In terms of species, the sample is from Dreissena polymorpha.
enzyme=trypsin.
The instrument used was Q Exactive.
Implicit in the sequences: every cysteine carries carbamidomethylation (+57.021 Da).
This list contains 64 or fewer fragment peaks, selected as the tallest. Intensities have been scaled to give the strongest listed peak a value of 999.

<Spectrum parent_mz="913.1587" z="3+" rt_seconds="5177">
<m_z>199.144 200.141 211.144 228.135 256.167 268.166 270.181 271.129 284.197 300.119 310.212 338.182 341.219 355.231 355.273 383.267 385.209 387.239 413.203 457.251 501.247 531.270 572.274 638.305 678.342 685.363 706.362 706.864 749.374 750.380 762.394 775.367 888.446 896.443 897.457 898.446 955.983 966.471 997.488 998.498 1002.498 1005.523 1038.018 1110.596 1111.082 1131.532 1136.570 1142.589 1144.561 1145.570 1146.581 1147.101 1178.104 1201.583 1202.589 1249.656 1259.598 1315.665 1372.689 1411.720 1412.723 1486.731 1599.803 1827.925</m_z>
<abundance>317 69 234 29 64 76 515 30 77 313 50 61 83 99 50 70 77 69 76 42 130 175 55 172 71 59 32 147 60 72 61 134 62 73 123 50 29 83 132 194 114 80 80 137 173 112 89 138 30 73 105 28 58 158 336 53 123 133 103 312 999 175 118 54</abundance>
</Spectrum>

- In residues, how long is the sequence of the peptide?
  Residue count: 23.

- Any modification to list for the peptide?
  Yes, it bears oxidation on M9.

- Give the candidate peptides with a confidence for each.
  VVAIAPIVM[Oxidation]DLLNLQENLHHYYR
Match probability: 99%

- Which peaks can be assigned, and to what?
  [(270.181, "b3"), (199.144, "b2"), (1486.731, "y11"), (638.305, "y4"), (1142.589, "y18++"), (1110.596, "b20-NH3++"), (775.367, "y5"), (501.247, "y3"), (1259.598, "y9"), (1599.803, "y12"), (1002.498, "y7"), (1131.532, "y8"), (1372.689, "y10"), (341.219, "LLN internal"), (284.197, "VAI internal"), (678.342, "y10-NH3++"), (383.267, "b4"), (256.167, "AIA internal"), (888.446, "y6"), (338.182, "y2"), (685.363, "PIVM[Oxidation]DL internal"), (1178.104, "y19++"), (572.274, "PIVM[Oxidation]D internal"), (1827.925, "y14"), (310.212, "PIV internal"), (355.273, "a4"), (457.251, "PIVM[Oxidation] internal")]
Probable co-eluting peptide: SDPIPLGFTFAFPCVR [z=2] - b3 300.119, b4 413.203, y4 531.270, y6 749.374, y7 896.443, y9 1144.561, b11 1146.581, y10 1201.583, y12 1411.720